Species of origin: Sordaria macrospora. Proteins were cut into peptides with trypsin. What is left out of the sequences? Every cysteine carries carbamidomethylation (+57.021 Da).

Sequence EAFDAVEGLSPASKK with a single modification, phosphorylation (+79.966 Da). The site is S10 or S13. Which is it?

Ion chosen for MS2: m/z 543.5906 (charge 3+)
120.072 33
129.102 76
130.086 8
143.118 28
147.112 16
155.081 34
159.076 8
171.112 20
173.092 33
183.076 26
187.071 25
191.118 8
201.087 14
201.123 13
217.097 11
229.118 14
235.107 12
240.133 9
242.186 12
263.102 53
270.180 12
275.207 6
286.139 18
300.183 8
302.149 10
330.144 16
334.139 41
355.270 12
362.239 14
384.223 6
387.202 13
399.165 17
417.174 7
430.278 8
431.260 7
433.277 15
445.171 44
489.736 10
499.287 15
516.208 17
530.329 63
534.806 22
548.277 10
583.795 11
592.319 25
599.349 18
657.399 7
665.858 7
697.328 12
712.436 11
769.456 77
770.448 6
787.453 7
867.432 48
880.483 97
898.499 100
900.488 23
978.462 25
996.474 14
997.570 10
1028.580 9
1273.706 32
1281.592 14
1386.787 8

The modification lies on S10, hence EAFDAVEGLS[+79.9663]PASKK. Supporting ion data: y3 at 362.239, y4 at 433.277 and y5 at 530.329. Fit: S10, not S13.

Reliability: 99%
Labelled peaks: 898.499 [y9-H3PO4], 769.456 [y8-H3PO4], 129.102 [y1-H2O], 530.329 [y5], 263.102 [int(FD)], 867.432 [y8], 445.171 [b4-H2O], 334.139 [int(AFD)], 173.092 [a2], 143.118 [int(AV-CO)], 183.076 [b2-H2O], 592.319 [y12-H3PO4++], 187.071 [int(DA)], 978.462 [y9-H2O], 534.806 [y11-H3PO4++], 171.112 [int(AV)], 599.349 [y6-H3PO4], 286.139 [int(DAV)], 516.208 [b5-H2O], 147.112 [y1], 330.144 [b3-H2O], 433.277 [y4], 499.287 [y10-H3PO4++], 996.474 [y9], 201.087 [b2], 229.118 [int(VE)], 362.239 [y3], 201.123 [int(VE-CO)], 235.107 [int(FD-CO)], 697.328 [y6], 712.436 [y7-H3PO4], 583.795 [y11++], 548.277 [y10++], 997.570 [y10-H3PO4], 489.736 [y9-H2O++], 159.076 [int(AS)], 130.086 [y1-NH3], 665.858 [y13-H3PO4++], 275.207 [y2], 384.223 [int(PASK)]